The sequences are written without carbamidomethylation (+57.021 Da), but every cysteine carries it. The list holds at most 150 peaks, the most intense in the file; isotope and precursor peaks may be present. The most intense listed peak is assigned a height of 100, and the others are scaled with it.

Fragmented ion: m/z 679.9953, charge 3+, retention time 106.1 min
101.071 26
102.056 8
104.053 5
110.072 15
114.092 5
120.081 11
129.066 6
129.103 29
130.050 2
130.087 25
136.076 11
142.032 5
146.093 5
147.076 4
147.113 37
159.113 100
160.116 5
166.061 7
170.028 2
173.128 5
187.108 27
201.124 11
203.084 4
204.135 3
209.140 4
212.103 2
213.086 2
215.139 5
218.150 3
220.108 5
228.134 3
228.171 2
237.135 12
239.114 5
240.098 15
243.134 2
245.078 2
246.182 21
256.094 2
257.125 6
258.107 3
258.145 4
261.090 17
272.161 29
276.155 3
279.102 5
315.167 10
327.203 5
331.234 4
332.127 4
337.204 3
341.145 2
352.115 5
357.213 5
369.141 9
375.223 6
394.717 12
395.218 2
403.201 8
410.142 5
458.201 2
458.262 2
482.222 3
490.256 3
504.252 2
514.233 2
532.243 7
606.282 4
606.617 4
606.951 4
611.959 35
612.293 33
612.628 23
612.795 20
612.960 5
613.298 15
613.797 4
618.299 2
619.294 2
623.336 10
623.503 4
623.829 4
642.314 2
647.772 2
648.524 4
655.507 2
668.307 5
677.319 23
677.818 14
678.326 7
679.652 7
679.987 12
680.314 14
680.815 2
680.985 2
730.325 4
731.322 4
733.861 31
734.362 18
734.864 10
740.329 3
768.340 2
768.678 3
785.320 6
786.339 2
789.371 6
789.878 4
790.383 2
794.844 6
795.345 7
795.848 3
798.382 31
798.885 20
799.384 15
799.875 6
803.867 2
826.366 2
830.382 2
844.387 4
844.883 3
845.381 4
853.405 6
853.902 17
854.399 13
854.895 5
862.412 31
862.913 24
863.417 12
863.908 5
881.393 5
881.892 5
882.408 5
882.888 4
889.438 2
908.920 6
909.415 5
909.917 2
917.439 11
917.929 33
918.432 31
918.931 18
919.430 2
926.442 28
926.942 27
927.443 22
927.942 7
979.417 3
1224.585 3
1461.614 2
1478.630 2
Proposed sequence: SVQQELESYRAQEDEVK (0.99)
Backbone bonds with an ion: 11 of 16
From protein: Sec1 family domain-containing protein 1 (SCFD1, Q8WVM8)
Organism: Homo sapiens
Neutral mass: 2036.964 Da
Stretches of unproven order: S1-V2, S8-Q12
Peak assignments: 101.07: imm(Q), 102.06: imm(E), 129.10: y1-H2O, 130.09: y1-NH3, 136.08: imm(Y), 147.11: y1, 159.11: a2, 160.12: a2 isotope, 187.11: b2, 215.14: EL-CO internal, 228.13: VQ internal, 228.17: y2-H2O, 240.10: QE-H2O internal, 243.13: EL internal, 245.08: ED internal, 246.18: y2, 257.13: QQ internal, 258.11: QE internal, 315.17: b3, 357.21: y3-H2O, 375.22: y3, 490.26: y4, 619.29: y5, 668.31: y11-H2O 2+, 677.32: y11 2+, 677.82: y11 2+ isotope, 678.33: y11 2+ 2nd isotope, 730.33: y6-NH3, 731.32: y6-NH3 isotope, 733.86: y12 2+, 734.36: y12 2+ isotope, 734.86: y12 2+ 2nd isotope, 789.37: y13-H2O 2+, 789.88: y13-H2O 2+ isotope, 790.38: y13-H2O 2+ 2nd isotope, 798.38: y13 2+, 798.89: y13 2+ isotope, 799.38: y13 2+ 2nd isotope, 853.41: y14-H2O 2+, 853.90: y14-NH3 2+, 854.40: y14-NH3 2+ isotope, 854.90: y14-NH3 2+ 2nd isotope, 862.41: y14 2+, 862.91: y14 2+ isotope, 863.42: y14 2+ 2nd isotope, 917.44: y15-H2O 2+, 917.93: y15-NH3 2+, 918.43: y15-NH3 2+ isotope, 918.93: y15-NH3 2+ 2nd isotope, 919.43: y15-NH3 2+ 3rd isotope, 926.44: y15 2+, 926.94: y15 2+ isotope, 927.44: y15 2+ 2nd isotope, 927.94: y15 2+ 3rd isotope, 1224.59: y10

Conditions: Source organism: Homo sapiens. Conditions of this sample: method: Q Exactive, LC-MS/MS. The technique used to fragment the peptides was HCD.